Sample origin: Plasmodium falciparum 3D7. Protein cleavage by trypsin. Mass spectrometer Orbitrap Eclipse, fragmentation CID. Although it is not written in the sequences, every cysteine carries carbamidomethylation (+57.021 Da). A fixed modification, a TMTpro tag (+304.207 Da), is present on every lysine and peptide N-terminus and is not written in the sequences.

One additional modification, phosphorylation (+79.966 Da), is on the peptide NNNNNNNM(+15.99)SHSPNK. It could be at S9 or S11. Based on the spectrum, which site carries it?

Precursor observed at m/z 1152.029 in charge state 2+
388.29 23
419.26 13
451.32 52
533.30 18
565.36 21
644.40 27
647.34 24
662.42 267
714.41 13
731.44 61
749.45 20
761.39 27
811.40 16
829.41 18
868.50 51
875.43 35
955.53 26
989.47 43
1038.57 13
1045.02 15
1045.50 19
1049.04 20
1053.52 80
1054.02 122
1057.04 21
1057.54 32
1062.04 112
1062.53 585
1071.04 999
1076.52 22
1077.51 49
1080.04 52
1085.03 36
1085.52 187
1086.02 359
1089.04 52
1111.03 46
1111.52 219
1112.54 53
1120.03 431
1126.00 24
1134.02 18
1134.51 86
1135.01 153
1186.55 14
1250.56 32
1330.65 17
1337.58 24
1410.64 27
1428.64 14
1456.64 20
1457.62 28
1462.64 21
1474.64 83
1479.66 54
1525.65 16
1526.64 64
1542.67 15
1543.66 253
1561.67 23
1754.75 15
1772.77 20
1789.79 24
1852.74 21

Localized to S11: NNNNNNNM(+15.99)SHS(+79.97)PNK. The ion evidence from y4 at 829.41, b9 at 1337.58 and b10 at 1474.64 matches a modified S11 and not a modification on S9.

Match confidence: high
Peak labels:
- 419.26: b1
- 451.32: y1
- 533.30: b2
- 565.36: y2
- 644.40: y3-H2O
- 647.34: b3
- 662.42: y3
- 731.44: y4-H3PO4
- 761.39: b4
- 811.40: y4-H2O
- 829.41: y4
- 868.50: y5-H3PO4
- 875.43: b5
- 955.53: y6-H3PO4
- 989.47: b6
- 1120.03: parent-CH4SO²⁺
- 1186.55: b8-CH4SO
- 1250.56: b8
- 1330.65: y9-H3PO4
- 1337.58: b9
- 1410.64: b10-CH4SO
- 1428.64: y9
- 1456.64: b10-H2O
- 1457.62: b10-NH3
- 1474.64: b10
- 1525.65: y10-NH3
- 1542.67: y10
- 1543.66: b11-H3PO4
- 1754.75: b13-H3PO4
- 1852.74: b13